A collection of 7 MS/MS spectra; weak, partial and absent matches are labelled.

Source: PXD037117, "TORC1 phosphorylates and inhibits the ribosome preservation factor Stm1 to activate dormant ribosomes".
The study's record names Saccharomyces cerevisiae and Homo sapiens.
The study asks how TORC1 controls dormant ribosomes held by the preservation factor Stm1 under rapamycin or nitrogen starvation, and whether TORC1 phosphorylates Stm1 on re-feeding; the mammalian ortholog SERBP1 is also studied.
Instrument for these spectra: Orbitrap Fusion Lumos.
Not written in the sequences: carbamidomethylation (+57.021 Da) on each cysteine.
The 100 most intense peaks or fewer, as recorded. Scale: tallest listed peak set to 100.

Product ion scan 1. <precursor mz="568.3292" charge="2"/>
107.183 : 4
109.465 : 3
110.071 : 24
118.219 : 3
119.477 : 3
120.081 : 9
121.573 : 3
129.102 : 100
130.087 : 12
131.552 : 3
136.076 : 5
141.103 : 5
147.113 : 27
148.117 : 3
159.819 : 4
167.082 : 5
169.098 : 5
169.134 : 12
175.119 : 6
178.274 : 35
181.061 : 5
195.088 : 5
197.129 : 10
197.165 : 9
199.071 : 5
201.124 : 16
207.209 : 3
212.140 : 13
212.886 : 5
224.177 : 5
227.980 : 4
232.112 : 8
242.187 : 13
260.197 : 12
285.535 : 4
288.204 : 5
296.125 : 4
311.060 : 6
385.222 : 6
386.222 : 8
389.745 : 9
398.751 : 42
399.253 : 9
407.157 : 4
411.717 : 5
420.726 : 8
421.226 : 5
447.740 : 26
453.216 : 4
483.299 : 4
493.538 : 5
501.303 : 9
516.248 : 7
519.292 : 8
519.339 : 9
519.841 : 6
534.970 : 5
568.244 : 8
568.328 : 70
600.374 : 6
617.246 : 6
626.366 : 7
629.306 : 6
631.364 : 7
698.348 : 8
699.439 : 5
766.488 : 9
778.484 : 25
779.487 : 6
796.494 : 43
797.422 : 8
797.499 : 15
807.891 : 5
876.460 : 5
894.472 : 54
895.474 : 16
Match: KLPVVSS(+79.97)VVK (0.50); or KLPVVS(+79.97)SVVK (0.45)
Ions assigned for the first candidate: 147.113 = y1; 698.348 = y6; 797.422 = y7; 894.472 = y8; 447.740 = y8(2+); 242.187 = b2; 129.102 = y1-18; 130.087 = y1-17; 501.303 = y5-98; 600.374 = y6-98; 699.439 = y7-98; 796.494 = y8-98; 876.460 = y8-18; 398.751 = y8-98(2+); 224.177 = b2-18; 519.339 = parent-98(2+); 568.328 = parent(2+); 148.117 = y1 iso1; 399.253 = y8-98(2+) iso1; 519.841 = parent-98(2+) iso1; 797.499 = y8-98 iso1; 895.474 = y8 iso1

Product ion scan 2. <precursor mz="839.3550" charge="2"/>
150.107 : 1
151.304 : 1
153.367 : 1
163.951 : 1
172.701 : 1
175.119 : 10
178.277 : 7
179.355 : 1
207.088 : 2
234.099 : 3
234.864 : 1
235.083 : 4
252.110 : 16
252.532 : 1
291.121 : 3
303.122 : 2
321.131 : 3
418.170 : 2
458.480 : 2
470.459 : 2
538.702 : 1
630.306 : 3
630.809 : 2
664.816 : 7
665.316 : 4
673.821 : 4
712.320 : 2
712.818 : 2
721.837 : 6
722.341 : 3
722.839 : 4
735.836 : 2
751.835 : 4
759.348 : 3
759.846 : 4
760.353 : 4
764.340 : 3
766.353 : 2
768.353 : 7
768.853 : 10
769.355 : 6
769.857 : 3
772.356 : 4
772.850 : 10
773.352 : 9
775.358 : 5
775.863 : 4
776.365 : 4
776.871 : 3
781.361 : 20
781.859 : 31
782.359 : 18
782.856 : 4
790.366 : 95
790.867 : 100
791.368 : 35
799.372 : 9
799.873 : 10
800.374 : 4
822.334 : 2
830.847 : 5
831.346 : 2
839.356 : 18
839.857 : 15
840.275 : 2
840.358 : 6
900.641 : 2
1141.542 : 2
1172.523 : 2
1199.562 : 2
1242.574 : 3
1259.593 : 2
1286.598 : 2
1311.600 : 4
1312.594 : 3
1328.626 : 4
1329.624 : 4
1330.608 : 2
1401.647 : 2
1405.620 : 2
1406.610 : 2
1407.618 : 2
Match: unknown

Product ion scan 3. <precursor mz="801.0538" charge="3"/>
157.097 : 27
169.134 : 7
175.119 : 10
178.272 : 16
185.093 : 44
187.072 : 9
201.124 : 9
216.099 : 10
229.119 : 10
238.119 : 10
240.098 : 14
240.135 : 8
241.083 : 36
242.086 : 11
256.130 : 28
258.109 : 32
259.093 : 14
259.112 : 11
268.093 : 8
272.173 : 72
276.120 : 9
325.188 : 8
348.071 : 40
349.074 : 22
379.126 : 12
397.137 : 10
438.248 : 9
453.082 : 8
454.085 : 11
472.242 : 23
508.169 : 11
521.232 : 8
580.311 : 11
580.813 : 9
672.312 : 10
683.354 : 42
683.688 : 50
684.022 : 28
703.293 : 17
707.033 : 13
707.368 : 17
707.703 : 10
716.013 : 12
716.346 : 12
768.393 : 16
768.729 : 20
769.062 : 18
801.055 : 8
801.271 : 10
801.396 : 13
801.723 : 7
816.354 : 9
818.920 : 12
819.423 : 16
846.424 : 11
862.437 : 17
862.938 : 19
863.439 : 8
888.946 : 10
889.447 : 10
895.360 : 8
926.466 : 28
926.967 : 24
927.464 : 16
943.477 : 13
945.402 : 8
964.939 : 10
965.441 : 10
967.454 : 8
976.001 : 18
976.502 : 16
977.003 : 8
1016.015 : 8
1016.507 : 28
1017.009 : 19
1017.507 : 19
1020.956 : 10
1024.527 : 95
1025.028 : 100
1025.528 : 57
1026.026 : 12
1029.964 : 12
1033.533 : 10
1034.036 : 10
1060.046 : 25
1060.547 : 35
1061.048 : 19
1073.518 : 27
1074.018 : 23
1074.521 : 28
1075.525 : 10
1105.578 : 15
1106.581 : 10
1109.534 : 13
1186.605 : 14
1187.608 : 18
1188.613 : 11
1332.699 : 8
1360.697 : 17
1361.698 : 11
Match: SPAPVQSPRPQSQPPHSSPS(+79.97)PR (0.85); or SPAPVQSPRPQSQPPHSS(+79.97)PSPR (0.10); or SPAPVQSPRPQSQPPHS(+79.97)SPSPR (0.05)
Mods: phosphorylation on S20; Chemical formula: C99H158N33O35P; Calculated mass: 2400.1336 Da; Precursor mass error: +2.5 ppm; Bonds covered: 6 of 21
Ions assigned for the first candidate: 175.119 = y1; 272.173 = y2; 521.232 = y9(2+); 1073.518 = y19(2+); 716.013 = y19(3+); 185.093 = b2; 256.130 = b3; 580.311 = b6; 1360.697 = b13; 438.248 = y4-98; 943.477 = y9-98; 472.242 = y9-98(2+); 818.920 = y15-98(2+); 862.437 = y16-98(2+); 926.466 = y17-98(2+); 976.001 = y18-98(2+); 1024.527 = y19-98(2+); 1060.046 = y20-98(2+); 238.119 = b3-18; 1016.507 = b20-98(2+); 157.097 = a2; 1332.699 = a13; 768.393 = parent-98(3+); 801.055 = parent(3+); 216.099 = int(QS); 325.188 = int(PVQ); 716.346 = y19(3+) iso1; 768.729 = parent-98(3+) iso1; 769.062 = parent-98(3+) iso2; 801.396 = parent(3+) iso1; 801.723 = parent(3+) iso2; 819.423 = y15-98(2+) iso1; 862.938 = y16-98(2+) iso1; 863.439 = y16-98(2+) iso2; 926.967 = y17-98(2+) iso1; 927.464 = y17-98(2+) iso2; 976.502 = y18-98(2+) iso1; 977.003 = y18-98(2+) iso2; 1017.009 = b20-98(2+) iso1; 1017.507 = b20-98(2+) iso2; 1025.028 = y19-98(2+) iso1; 1025.528 = y19-98(2+) iso2; 1026.026 = y19-98(2+) iso3; 1060.547 = y20-98(2+) iso1; 1061.048 = y20-98(2+) iso2; 1074.018 = y19(2+) iso1; 1074.521 = y19(2+) iso2; 1361.698 = b13 iso1

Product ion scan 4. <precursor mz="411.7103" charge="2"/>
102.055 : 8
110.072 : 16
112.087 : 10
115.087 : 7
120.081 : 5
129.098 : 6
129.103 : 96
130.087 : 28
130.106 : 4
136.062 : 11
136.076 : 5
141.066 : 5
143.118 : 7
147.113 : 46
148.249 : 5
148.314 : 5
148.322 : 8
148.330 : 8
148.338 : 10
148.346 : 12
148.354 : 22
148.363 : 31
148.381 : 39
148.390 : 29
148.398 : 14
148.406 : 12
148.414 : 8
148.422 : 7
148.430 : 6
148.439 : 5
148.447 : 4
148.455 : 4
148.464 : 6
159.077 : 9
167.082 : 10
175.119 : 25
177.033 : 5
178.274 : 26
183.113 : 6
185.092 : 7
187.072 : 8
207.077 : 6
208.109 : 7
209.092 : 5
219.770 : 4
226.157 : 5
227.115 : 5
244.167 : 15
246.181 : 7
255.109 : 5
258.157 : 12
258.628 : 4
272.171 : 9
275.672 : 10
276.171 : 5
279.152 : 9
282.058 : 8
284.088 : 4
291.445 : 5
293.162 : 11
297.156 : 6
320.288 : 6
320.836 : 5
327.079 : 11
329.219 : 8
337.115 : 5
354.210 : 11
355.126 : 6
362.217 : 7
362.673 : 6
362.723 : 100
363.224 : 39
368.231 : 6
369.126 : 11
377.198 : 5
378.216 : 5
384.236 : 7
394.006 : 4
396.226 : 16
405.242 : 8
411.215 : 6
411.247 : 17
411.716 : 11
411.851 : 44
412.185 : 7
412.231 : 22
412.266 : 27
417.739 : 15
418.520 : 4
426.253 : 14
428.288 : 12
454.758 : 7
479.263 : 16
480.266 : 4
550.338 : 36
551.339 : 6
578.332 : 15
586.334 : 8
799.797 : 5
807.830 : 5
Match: none found

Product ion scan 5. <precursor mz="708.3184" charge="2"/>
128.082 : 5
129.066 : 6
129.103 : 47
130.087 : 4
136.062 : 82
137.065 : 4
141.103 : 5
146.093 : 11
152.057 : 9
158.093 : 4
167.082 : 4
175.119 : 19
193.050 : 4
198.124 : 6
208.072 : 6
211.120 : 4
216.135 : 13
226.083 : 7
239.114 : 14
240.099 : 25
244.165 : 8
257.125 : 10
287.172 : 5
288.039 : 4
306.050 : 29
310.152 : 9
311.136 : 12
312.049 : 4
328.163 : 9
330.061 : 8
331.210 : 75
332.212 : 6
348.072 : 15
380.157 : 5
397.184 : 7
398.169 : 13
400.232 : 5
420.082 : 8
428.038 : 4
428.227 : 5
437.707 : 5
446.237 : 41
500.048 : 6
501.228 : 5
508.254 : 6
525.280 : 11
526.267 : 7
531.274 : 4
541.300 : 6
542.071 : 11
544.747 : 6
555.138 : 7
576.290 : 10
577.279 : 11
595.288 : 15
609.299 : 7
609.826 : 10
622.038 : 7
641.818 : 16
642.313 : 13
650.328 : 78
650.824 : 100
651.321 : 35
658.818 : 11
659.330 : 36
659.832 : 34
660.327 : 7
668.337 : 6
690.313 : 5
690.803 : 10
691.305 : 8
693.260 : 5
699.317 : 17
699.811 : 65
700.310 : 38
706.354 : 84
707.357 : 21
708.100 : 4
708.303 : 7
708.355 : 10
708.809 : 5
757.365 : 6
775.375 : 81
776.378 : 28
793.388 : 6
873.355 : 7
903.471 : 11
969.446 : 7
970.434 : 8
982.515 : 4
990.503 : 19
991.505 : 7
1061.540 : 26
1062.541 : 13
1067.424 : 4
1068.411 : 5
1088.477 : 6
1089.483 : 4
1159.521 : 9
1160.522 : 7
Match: unidentified

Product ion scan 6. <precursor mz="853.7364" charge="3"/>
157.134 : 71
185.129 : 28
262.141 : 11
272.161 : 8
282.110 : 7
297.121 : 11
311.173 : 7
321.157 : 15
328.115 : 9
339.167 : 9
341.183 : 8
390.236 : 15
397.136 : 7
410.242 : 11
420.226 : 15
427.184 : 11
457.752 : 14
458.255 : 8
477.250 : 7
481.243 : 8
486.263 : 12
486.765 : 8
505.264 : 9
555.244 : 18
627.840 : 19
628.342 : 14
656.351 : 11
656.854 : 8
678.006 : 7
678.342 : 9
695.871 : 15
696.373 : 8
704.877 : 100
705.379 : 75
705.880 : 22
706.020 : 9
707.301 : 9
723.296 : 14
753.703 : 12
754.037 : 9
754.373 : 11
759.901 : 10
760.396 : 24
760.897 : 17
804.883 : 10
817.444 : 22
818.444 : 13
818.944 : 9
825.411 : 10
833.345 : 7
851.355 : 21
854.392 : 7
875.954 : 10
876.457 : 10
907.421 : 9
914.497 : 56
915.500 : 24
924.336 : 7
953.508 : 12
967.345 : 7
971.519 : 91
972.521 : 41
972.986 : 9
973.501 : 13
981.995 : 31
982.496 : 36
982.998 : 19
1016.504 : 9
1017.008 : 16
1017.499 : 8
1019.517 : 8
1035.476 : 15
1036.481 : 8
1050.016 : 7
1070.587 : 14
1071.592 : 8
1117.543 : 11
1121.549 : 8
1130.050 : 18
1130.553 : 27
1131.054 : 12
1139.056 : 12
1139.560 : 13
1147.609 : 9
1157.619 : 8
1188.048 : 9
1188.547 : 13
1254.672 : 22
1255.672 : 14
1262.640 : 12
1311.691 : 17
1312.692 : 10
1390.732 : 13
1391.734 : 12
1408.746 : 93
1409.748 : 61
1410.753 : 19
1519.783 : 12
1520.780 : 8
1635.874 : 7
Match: ALSGTS(+79.97)PDDVQPGPSVGPPSKDKDK (0.95)
Mods: phosphorylation on S6; Chemical formula: C105H172N29O43P; Calculated mass: 2558.1901 Da; Precursor mass error: -1.1 ppm; Bonds covered: 16 of 24
Ions assigned: 262.141 = y2; 390.236 = y3; 505.264 = y4; 817.444 = y7; 914.497 = y8; 457.752 = y8(2+); 971.519 = y9; 486.263 = y9(2+); 1070.587 = y10; 1157.619 = y11; 1254.672 = y12; 627.840 = y12(2+); 1311.691 = y13; 656.351 = y13(2+); 1408.746 = y14; 704.877 = y14(2+); 1635.874 = y16; 875.954 = y17(2+); 981.995 = y19(2+); 1188.048 = y23(2+); 185.129 = b2; 272.161 = b3; 924.336 = b9; 953.508 = y9-18; 1390.732 = y14-18; 695.871 = y14-18(2+); 1519.783 = y15-17; 759.901 = y15-18(2+); 760.396 = y15-17(2+); 972.986 = y19-18(2+); 1016.504 = y20-98(2+); 1139.056 = y23-98(2+); 311.173 = b4-18; 157.134 = a2; 328.115 = int(PDD); 339.167 = int(PGPS); 341.183 = int(GPSV); 410.242 = int(PPSK); 427.184 = int(PDDV); 555.244 = int(PDDVQ); 458.255 = y8(2+) iso1; 486.765 = y9(2+) iso1; 628.342 = y12(2+) iso1; 656.854 = y13(2+) iso1; 696.373 = y14-18(2+) iso1; 705.379 = y14(2+) iso1; 705.880 = y14(2+) iso2; 760.897 = y15-17(2+) iso1; 818.444 = y7 iso1; 876.457 = y17(2+) iso1; 915.500 = y8 iso1; 972.521 = y9 iso1; 973.501 = y19-18(2+) iso1; 982.496 = y19(2+) iso1; 982.998 = y19(2+) iso2; 1017.008 = y20-98(2+) iso1; 1017.499 = y20-98(2+) iso2; 1071.592 = y10 iso1; 1139.560 = y23-98(2+) iso1; 1188.547 = y23(2+) iso1; 1255.672 = y12 iso1; 1312.692 = y13 iso1; 1391.734 = y14-18 iso1; 1409.748 = y14 iso1; 1410.753 = y14 iso2; 1520.780 = y15-17 iso1

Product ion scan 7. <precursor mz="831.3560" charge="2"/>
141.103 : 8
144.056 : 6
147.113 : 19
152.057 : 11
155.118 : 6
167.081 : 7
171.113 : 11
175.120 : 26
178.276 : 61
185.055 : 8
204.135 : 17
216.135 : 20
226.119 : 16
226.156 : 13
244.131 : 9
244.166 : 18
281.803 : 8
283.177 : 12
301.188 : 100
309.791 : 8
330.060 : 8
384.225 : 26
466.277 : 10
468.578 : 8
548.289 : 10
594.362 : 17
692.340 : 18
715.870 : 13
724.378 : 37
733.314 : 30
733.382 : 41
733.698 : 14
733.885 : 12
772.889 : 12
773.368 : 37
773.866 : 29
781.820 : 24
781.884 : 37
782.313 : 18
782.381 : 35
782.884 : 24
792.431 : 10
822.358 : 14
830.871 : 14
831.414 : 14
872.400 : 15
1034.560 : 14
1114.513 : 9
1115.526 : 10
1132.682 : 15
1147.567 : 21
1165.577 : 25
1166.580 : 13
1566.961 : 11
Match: unassigned